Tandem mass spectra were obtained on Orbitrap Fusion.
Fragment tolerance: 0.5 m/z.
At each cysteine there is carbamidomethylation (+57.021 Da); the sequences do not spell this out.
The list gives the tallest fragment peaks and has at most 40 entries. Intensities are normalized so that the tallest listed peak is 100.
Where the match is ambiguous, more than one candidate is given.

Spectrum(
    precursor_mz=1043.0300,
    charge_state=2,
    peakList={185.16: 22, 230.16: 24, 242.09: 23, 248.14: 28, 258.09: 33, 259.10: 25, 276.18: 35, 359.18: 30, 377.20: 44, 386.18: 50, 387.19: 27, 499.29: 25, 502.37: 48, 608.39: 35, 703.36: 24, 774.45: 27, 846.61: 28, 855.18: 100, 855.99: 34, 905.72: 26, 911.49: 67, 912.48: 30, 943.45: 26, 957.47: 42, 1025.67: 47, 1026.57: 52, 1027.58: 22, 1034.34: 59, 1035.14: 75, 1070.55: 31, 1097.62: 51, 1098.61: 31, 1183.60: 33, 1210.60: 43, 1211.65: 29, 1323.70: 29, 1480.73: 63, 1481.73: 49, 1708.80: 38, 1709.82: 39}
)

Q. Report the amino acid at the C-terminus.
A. Lysine (K)

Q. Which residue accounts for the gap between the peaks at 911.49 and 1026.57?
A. With a residue mass of 115.03, aspartate (D) matches the gap of 115.08.

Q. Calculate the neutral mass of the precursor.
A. Subtract 1.00728 from the m/z and multiply the result by 2: 2084.045 Da.

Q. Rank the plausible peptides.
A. QFTPCQLLADHANSPNK(+8)K(+8) (prob. 0.99)

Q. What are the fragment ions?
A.
| m/z | ion |
|---|---|
| 248.14 | a2+ |
| 258.09 | b2-H2O+ |
| 276.18 | b2+ |
| 359.18 | b3-H2O+ |
| 377.20 | b3+ |
| 502.37 | y4+ |
| 703.36 | y6+ |
| 774.45 | y7+ |
| 855.18 | y15++ |
| 905.72 | y16++ |
| 911.49 | y8+ |
| 912.48 | y8+ isotope |
| 1026.57 | y9+ |
| 1027.58 | y9+ isotope |
| 1034.34 | precursor-H2O++ |
| 1097.62 | y10+ |
| 1098.61 | y10+ isotope |
| 1210.60 | y11+ |
| 1211.65 | y11+ isotope |
| 1323.70 | y12+ |
| 1708.80 | y15+ |
| 1709.82 | y15+ isotope |

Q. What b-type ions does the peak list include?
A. b2 and b3.